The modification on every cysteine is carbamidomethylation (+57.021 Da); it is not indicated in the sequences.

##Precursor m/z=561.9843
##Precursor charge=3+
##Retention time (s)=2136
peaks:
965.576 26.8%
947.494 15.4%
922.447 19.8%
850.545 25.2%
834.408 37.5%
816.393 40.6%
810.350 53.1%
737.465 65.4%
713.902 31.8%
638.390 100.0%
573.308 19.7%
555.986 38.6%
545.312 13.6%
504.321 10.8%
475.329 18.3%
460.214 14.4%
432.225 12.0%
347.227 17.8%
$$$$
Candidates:
  EKGYLQDLVYKLSK: 99%
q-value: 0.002 | Neutral mass: 1682.931 Da
Peak annotations: 347.227 = y3, 475.329 = y4, 638.390 = y5, 737.465 = y6, 850.545 = y7, 965.576 = y8, 713.902 = y12^2+, 834.408 = b7, 947.494 = b8, 573.308 = b5-H2O, 816.393 = b7-H2O, 555.986 = precursor-H2O^3+, 504.321 = int(LVYK)

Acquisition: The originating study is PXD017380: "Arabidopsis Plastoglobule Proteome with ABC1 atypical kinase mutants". The sample was prepared from Arabidopsis thaliana. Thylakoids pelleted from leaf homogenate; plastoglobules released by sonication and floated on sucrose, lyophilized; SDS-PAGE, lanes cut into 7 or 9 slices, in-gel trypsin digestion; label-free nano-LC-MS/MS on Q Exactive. Sample conditions: strain: Col-0; time: 2.5 weeks growth; medium: soil, 16 hour photoperiod. The proteins had been digested by trypsin. Mass spectrometer: Q Exactive.